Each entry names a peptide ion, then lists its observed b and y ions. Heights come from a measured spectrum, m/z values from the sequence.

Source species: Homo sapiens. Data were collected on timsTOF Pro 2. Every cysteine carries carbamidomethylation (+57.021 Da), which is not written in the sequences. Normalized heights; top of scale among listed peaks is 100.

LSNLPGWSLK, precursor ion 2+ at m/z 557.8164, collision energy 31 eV
<peaks>
mz:260.197 | RelativeIntensity:19 | ann:y2
mz:315.166 | RelativeIntensity:24 | ann:b3
mz:347.229 | RelativeIntensity:16 | ann:y3
mz:428.250 | RelativeIntensity:14 | ann:b4
mz:525.303 | RelativeIntensity:10 | ann:b5
mz:533.308 | RelativeIntensity:15 | ann:y4
mz:590.330 | RelativeIntensity:20 | ann:y5
mz:687.382 | RelativeIntensity:100 | ann:y6
mz:768.404 | RelativeIntensity:8 | ann:b7
mz:800.466 | RelativeIntensity:20 | ann:y7
mz:855.436 | RelativeIntensity:7 | ann:b8
mz:914.509 | RelativeIntensity:14 | ann:y8
mz:1001.541 | RelativeIntensity:7 | ann:y9
</peaks>

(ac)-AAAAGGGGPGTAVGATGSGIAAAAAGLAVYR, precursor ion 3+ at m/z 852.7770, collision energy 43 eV
<peaks>
mz:256.129 | RelativeIntensity:93 | ann:b3
mz:327.166 | RelativeIntensity:42 | ann:b4
mz:338.182 | RelativeIntensity:23 | ann:y2
mz:384.188 | RelativeIntensity:39 | ann:b5
mz:437.251 | RelativeIntensity:30 | ann:y3
mz:441.209 | RelativeIntensity:53 | ann:b6
mz:481.775 | RelativeIntensity:14 | ann:y10++
mz:498.231 | RelativeIntensity:17 | ann:b7
mz:508.288 | RelativeIntensity:29 | ann:y4
mz:555.252 | RelativeIntensity:45 | ann:b8
mz:573.835 | RelativeIntensity:37 | ann:y12++
mz:621.372 | RelativeIntensity:42 | ann:y5
mz:652.305 | RelativeIntensity:17 | ann:b9
mz:678.393 | RelativeIntensity:100 | ann:y6
mz:749.430 | RelativeIntensity:7 | ann:y7
mz:810.374 | RelativeIntensity:24 | ann:b11
mz:820.468 | RelativeIntensity:56 | ann:y8
mz:891.505 | RelativeIntensity:35 | ann:y9
mz:962.542 | RelativeIntensity:14 | ann:y10
mz:1001.539 | RelativeIntensity:23 | ann:y23++
mz:1033.579 | RelativeIntensity:12 | ann:y11
mz:1087.072 | RelativeIntensity:19 | ann:y26++
mz:1290.716 | RelativeIntensity:15 | ann:y14
</peaks>

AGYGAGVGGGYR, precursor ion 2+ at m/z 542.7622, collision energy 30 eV
<peaks>
mz:292.129 | RelativeIntensity:47 | ann:b3
mz:349.151 | RelativeIntensity:14 | ann:b4
mz:452.225 | RelativeIntensity:31 | ann:y4
mz:477.209 | RelativeIntensity:66 | ann:b6
mz:509.247 | RelativeIntensity:100 | ann:y5
mz:576.278 | RelativeIntensity:40 | ann:b7
mz:608.315 | RelativeIntensity:71 | ann:y6
mz:665.337 | RelativeIntensity:100 | ann:y7
mz:736.374 | RelativeIntensity:42 | ann:y8
mz:793.395 | RelativeIntensity:31 | ann:y9
mz:1013.480 | RelativeIntensity:27 | ann:y11
</peaks>

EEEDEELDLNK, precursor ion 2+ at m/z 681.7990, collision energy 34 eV
<peaks>
mz:259.092 | RelativeIntensity:47 | ann:b2
mz:261.156 | RelativeIntensity:69 | ann:y2
mz:374.240 | RelativeIntensity:57 | ann:y3
mz:388.135 | RelativeIntensity:43 | ann:b3
mz:489.267 | RelativeIntensity:58 | ann:y4
mz:503.162 | RelativeIntensity:50 | ann:b4
mz:602.351 | RelativeIntensity:100 | ann:y5
mz:632.205 | RelativeIntensity:16 | ann:b5
mz:731.393 | RelativeIntensity:50 | ann:y6
mz:761.247 | RelativeIntensity:19 | ann:b6
mz:860.436 | RelativeIntensity:31 | ann:y7
mz:975.463 | RelativeIntensity:33 | ann:y8
mz:1102.442 | RelativeIntensity:20 | ann:b9
mz:1104.505 | RelativeIntensity:20 | ann:y9
</peaks>